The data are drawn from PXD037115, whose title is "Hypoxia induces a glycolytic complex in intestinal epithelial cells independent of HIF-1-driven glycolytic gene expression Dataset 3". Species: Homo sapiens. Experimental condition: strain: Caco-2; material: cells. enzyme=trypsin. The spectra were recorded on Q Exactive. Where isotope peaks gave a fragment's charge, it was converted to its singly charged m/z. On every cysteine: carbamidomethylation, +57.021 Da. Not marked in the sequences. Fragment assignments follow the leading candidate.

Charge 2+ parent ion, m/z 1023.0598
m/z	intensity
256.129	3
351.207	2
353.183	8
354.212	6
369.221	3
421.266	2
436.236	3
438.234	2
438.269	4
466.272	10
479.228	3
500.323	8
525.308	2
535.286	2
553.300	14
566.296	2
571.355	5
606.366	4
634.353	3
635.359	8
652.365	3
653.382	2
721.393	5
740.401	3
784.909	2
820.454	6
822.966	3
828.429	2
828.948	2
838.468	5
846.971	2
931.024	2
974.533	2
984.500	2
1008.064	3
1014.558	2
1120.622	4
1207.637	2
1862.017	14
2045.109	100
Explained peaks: 2045.109 = precursor, 553.300 = b6, 466.272 = b5, 353.183 = b4, 500.323 = y4, 354.212 = int PQK, 820.454 = b9-18, 838.468 = b9, 721.393 = b8-18, 571.355 = y5, 1120.622 = y10, 634.353 = b7-18, 256.129 = int SPA, 479.228 = int PAFY, 652.365 = b7, 974.533 = y19(2+), 1014.558 = precursor-17(2+), 525.308 = a6, 1207.637 = y11, 846.971 = y16(2+), 931.024 = y18(2+), 535.286 = b6-18
Match: PSPAISVSVSAPAFYAPQKK
Chance of being right: 0.99
Modifications: none | Chemical formula: C95H149N23O27 | Bond coverage: 10 of 19 | Source protein: Zyxin (ZYX, Q15942) | Species: Homo sapiens | Precursor neutral mass: 2044.105 Da | Order not shown by the fragments: P3-A4, S8-V9, A11-Y15, P17-K20